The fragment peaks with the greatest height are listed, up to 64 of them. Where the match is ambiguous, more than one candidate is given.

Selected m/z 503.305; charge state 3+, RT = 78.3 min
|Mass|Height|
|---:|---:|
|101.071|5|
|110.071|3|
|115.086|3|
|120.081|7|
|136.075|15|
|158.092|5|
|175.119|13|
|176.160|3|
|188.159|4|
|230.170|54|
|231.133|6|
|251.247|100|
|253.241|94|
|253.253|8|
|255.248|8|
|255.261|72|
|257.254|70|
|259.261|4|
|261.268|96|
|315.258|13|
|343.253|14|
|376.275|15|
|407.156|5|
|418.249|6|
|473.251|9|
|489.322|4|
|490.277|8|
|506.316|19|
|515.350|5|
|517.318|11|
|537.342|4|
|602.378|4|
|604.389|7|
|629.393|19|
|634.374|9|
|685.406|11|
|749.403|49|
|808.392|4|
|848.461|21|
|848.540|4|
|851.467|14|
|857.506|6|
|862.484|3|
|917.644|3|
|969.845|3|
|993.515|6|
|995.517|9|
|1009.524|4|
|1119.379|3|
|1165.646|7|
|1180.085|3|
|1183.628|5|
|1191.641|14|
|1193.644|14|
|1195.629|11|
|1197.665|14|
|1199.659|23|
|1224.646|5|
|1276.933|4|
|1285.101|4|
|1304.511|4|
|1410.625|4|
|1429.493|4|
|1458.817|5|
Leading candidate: [TMT6plex]-IYQDINRK[TMT6plex] (firm)
Intensity explained: 24%
Neutral mass: 1506.893 Da
What each peak is: 230.170 (intact tag), 749.403 (b4), 629.393 (y3-NH3), 506.316 (b2), 136.075 (imm(Y)), 376.275 (y1), 343.253 (b1), 315.258 (a1), 634.374 (b3), 1165.646 (y7), 857.506 (y5-NH3), 101.071 (imm(Q)), 515.350 (y2-NH3), 862.484 (b5)

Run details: Sample source (organism): Mytilus galloprovincialis. Experimental condition: run type: fraction series; material: gills; mixed conditions: control, solvent control (acetone) and TDCPP 10 µg/L at 7 and 28 days; extract: high pH reversed-phase peptide fraction; fraction: fraction 6. Protease: trypsin. Instrument: LTQ Orbitrap Elite.